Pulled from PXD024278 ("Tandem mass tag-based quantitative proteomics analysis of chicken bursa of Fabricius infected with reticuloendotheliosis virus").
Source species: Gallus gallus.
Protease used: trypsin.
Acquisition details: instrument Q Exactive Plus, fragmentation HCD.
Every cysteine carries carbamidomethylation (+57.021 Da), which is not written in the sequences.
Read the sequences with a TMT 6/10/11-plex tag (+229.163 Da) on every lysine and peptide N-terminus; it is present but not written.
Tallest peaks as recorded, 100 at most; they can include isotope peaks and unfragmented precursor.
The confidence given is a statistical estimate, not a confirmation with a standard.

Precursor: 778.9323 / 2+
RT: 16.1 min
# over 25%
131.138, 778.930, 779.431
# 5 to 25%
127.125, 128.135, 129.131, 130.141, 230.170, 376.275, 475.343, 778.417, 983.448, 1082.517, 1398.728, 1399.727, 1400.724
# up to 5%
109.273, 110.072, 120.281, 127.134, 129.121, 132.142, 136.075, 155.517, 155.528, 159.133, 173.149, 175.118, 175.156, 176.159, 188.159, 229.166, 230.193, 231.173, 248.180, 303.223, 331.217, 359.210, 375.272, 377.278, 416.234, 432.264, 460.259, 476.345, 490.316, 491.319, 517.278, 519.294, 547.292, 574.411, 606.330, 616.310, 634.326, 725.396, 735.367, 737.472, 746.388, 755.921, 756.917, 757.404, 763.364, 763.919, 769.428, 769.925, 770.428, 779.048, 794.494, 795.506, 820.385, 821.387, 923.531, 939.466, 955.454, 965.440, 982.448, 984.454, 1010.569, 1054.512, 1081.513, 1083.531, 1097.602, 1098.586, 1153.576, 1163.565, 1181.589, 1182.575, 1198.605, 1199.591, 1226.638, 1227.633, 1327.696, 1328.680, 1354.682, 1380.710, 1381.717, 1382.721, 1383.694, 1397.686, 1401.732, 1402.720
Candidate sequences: {"TESSEGYVVK": "near certain"}
Monoisotopic mass: 1555.8499 Da; Backbone bonds with an ion: 9 of 9; Termini: one end was not made by the enzyme
Annotation: precursor 2+ (778.930); reporter (131.138); precursor 2+ M+1 (779.431); reporter (130.141); reporter (129.131); reporter (128.135); reporter (127.125); intact tag (230.170); y1 (376.275); b7 (983.448); b8 (1082.517); y2 (475.343); precursor-H2O 2+ (769.925); b2 (460.259); b9 (1181.589); y5 (794.494); b5 (763.364); b6 (820.385); b1 (331.217); y3 (574.411); y8 (1097.602); a7 (955.454); b3 (547.292); y6 (923.531); y9 (1226.638); b4 (634.326); y7 (1010.569); a5 (735.367); a1 (303.223); precursor-H2O 2+ M+1 (770.428); a2 (432.264); y4 (737.472); b7 M+1 (984.454); a4 (606.330); Y immonium (136.075); y1 M+1 (377.278); a3 (519.294); reporter M+1 (132.142); intact tag M+1 (231.173); b7-H2O (965.440); b6 M+1 (821.387); b4-H2O (616.310); reporter (127.134); b9-H2O (1163.565); y9 M+1 (1227.633); y2 M+1 (476.345)